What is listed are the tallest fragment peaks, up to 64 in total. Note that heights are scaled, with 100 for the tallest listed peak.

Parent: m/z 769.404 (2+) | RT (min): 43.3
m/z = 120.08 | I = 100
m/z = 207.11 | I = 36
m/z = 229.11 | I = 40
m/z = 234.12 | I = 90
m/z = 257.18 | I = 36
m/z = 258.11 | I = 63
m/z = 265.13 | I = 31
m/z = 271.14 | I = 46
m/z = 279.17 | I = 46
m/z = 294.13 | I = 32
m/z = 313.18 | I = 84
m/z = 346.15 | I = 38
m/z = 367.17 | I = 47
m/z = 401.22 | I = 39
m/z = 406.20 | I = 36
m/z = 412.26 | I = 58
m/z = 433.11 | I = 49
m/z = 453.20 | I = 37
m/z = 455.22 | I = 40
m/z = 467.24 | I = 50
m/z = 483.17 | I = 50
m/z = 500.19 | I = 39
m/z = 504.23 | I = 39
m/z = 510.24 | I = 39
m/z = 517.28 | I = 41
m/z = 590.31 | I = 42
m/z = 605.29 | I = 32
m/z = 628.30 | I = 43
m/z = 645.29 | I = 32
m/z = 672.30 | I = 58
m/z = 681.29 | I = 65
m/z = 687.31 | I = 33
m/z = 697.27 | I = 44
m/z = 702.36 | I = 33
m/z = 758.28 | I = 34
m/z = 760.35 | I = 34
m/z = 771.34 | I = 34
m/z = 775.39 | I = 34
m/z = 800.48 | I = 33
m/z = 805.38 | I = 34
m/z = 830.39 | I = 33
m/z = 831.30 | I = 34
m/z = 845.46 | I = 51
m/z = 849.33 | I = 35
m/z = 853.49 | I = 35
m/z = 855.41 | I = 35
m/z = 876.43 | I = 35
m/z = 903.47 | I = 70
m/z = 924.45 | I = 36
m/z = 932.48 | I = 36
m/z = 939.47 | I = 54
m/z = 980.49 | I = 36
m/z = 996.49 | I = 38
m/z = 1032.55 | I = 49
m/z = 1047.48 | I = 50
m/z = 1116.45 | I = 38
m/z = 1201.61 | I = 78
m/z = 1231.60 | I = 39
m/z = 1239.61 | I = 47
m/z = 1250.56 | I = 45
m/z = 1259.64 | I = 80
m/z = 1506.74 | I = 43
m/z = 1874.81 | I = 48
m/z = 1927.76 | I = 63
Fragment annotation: {"y2": 279.17, "b3": 313.18, "b4": 412.26, "b7": 775.39, "b8": 903.47, "b11": 1259.64, "y8-NH3": 980.49, "Imm-F": 120.08}
Suggested sequence: LAQVESFQELNFL (very likely)
Modified residues: none; Molecular formula: C71H108N16O22; Intensity explained: 18%; Cleavages seen: 5 of 12; Taxon: Homo sapiens; Precursor neutral mass: 1536.793 Da; Order not fixed by the main ion series: L1-Q3, E5-F7, E9-N11, F12-L13

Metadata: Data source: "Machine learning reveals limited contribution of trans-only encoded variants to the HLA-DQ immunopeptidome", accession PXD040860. The sample was prepared from Homo sapiens. Conditions of this sample: run type: fraction series; strain: IHW09093; material: HLA-homozygous B lymphoblastoid cells; medium: RPMI with 15% fetal bovine serum and sodium pyruvate; extract: HLA-DQ-bound peptides (SPVL3 antibody affinity eluate); fraction: RP-HPLC fraction 27. These peptides were analyzed without prior protease digestion. Spectrometer: TripleTOF 5600.